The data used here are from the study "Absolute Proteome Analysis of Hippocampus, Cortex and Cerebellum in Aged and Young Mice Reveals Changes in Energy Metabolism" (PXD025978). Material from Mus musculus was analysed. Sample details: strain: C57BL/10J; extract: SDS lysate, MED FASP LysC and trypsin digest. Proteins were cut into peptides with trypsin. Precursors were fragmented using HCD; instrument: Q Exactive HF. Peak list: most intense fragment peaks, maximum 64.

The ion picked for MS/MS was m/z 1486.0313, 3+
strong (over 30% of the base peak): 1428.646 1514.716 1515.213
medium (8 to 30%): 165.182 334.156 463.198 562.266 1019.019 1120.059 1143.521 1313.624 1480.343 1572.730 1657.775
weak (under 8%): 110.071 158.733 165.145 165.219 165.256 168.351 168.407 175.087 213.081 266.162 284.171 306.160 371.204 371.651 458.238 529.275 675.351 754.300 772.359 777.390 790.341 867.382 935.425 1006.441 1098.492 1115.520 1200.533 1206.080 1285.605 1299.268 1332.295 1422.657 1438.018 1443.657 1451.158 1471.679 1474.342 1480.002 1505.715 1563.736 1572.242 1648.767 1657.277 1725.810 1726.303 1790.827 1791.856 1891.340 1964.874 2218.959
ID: FWEVISDEHGIDPSGNYVGDSDLQLERISVYYNEASSHK
Match confidence: 0.99
Modifications: none; Formula: C197H287N51O68; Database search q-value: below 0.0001; Protein: Tubulin beta-3 chain (Tubb3, Q9ERD7); Taxon: Mus musculus; Precursor neutral mass: 4455.072 Da; Residues the ladder does not order: F1-W2, S6-E8, P13-S14, G15-V18, G19-D20, S21-D22, L23-E26, R27-V30, N33-E34, H38-K39
Assigned peaks:
110.071	immonium H
266.162	y2-H2O
284.171	y2
306.160	a2
334.156	b2
371.204	y3
458.238	y4
463.198	b3
529.275	y5
562.266	b4
675.351	b5
772.359	y7
777.390	y13++
935.425	y8
1006.441	b8
1019.019	y17++
1098.492	y9
1115.520	a9
1120.059	y19++
1143.521	b9
1200.533	b10
1206.080	y21++
1313.624	b11
1422.657	y25++
1428.646	b12
1443.657	b26-NH3++
1480.002	precursor-H2O+++
1480.343	precursor-NH3+++
1505.715	y27-H2O++
1514.716	y27++
1515.213	y27++ iso1
1563.736	y28-NH3++
1572.242	y28++
1572.730	y28++ iso1
1648.767	y30-NH3++
1657.277	y30++
1657.775	y30++ iso1
1725.810	y31++
1726.303	y31++ iso1
1891.340	y34++